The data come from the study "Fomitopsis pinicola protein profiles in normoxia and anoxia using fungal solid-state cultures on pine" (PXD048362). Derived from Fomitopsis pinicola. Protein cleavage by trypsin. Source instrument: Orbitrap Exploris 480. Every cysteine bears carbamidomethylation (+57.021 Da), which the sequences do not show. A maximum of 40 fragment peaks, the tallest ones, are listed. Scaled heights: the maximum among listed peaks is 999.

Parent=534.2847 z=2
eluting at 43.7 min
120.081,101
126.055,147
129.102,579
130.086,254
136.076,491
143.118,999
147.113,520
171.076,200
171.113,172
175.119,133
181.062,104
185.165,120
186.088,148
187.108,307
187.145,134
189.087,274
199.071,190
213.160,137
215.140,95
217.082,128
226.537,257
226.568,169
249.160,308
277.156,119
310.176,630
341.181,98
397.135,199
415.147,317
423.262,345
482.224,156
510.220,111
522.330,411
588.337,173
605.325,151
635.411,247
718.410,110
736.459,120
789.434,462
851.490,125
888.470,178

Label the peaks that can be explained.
{"y1-H2O": 129.10, "y1-NH3": 130.09, "Imm-Y": 136.08, "y1": 147.11, "int. IV-CO": 185.17, "int. TI-CO": 187.15, "a2": 189.09, "b2-H2O": 199.07, "int. IV": 213.16, "int. TI": 215.14, "b2": 217.08, "int. LY-CO": 249.16, "int. LY": 277.16, "y2": 310.18, "b4-H2O": 415.15, "y3": 423.26, "y4": 522.33, "y5": 635.41, "y6": 736.46, "y7": 851.49}

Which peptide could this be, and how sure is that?
ESDTIVLYK
Est. probability: 99%

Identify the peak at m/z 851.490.
The annotation at m/z 851.490 is y7, which stands for the last 7 residues (DTIVLYK), charge 1+.

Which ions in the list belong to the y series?
y1, y2, y3, y4, y5, y6 and y7.

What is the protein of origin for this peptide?
Importin N-terminal domain-containing protein (DAEQUDRAFT_727274, A0A165Q6F5, Daedalea quercina), residues 443 to 451 (other genes whose proteins hold it: 1).